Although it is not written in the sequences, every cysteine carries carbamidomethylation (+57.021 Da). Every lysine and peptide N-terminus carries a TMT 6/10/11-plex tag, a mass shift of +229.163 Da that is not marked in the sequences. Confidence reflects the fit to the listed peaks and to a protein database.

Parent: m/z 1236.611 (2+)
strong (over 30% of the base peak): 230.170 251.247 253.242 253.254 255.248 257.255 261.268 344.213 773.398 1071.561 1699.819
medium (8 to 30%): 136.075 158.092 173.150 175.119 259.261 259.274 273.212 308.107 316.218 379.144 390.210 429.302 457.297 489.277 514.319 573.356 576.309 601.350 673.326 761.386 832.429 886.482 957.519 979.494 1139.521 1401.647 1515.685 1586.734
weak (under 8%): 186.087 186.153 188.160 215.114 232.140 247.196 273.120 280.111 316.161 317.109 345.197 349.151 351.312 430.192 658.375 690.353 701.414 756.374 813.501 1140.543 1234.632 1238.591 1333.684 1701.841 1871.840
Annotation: 175.119 -> y1; 232.140 -> y2; 390.210 -> y4; 489.277 -> y5; 576.309 -> y6; 690.353 -> y7; 761.386 -> y8; 832.429 -> y9; 979.494 -> y10; 1139.521 -> y11; 1238.591 -> y12; 1401.647 -> y13; 1515.685 -> y14; 1586.734 -> y15; 1699.819 -> y16; 344.213 -> b1; 457.297 -> b2; 514.319 -> b3; 601.350 -> b4; 658.375 -> b5; 773.398 -> b6; 886.482 -> b7; 957.519 -> b8; 1071.561 -> b9; 1234.632 -> b10; 1333.684 -> b11; 158.092 -> y1-NH3; 215.114 -> y2-NH3; 316.161 -> y3-NH3; 673.326 -> y7-NH3; 756.374 -> b6-NH3; 316.218 -> a1; 429.302 -> a2; 573.356 -> a4; 186.087 -> int. AN; 273.120 -> int. ANS; 280.111 -> int. CF-CO; 308.107 -> int. CF; 317.109 -> int. GSGD; 349.151 -> int. ANY; 379.144 -> int. CFA; 136.075 -> imm(Y); 230.170 -> tag ion
Likeliest peptide: NIGSGDIANYVCFAANSVGTGR
Chance of being right: 99%
Lower-ranked matches: none in contention
Modified residues: only the fixed ones
Chemical formula: C102[13C]4H167N30[15N]O35S
Intensity explained: 64%
Bonds covered: 20 of 21
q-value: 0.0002
Source protein: Hemicentin (MGAL_10B047027, A0A8B6FU41)
Residues: 2017-2038
Protein's organism: Mytilus galloprovincialis

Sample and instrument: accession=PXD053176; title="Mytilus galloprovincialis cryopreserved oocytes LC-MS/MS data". Source organism: Mytilus galloprovincialis. Protease: trypsin. Source instrument: LTQ Orbitrap Elite.